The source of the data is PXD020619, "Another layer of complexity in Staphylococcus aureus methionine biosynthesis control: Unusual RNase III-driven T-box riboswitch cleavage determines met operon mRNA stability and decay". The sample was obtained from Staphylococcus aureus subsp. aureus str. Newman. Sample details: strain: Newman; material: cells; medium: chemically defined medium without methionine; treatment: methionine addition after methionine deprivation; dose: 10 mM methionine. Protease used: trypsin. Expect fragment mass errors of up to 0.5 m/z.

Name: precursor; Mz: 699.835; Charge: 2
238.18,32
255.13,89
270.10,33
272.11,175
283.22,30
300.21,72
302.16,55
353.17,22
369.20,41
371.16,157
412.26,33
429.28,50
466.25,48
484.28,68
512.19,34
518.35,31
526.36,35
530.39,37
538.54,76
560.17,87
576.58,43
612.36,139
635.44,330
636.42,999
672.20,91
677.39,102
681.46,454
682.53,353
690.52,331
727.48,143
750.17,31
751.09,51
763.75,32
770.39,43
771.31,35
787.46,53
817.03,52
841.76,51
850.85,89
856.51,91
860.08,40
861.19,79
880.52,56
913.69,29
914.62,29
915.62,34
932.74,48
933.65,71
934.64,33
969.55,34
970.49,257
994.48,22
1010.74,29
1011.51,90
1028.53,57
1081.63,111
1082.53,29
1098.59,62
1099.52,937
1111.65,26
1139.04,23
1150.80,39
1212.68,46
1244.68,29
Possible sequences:
1) WIENEDQITDK(+8) - 0.99
Mods: a heavy SILAC label on K11 | Elemental formula: C54[13C]6H91N13[15N]2O23 | Monoisotopic mass: 1397.6554 Da | Backbone bonds with an ion: 10 of 10 | Protein: Peptide chain release factor 3 (prfC, A6QFN0) | Organism: Staphylococcus aureus | Measured neutral mass: 1397.655 Da
Marked peaks: 270.10 [y2] | 272.11 [a2] | 300.21 [b2] | 353.17 [y3-18] | 371.16 [y3] | 429.28 [b3] | 466.25 [y4-18] | 484.28 [y4] | 526.36 [b4-17] | 612.36 [y5] | 672.20 [b5] | 690.52 [parent-18^2+] | 727.48 [y6] | 770.39 [b6-17] | 787.46 [b6] | 856.51 [y7] | 970.49 [y8] | 1011.51 [b8-17] | 1028.53 [b8] | 1099.52 [y9] | 1111.65 [b9-18] | 1212.68 [y10] | 1244.68 [b10]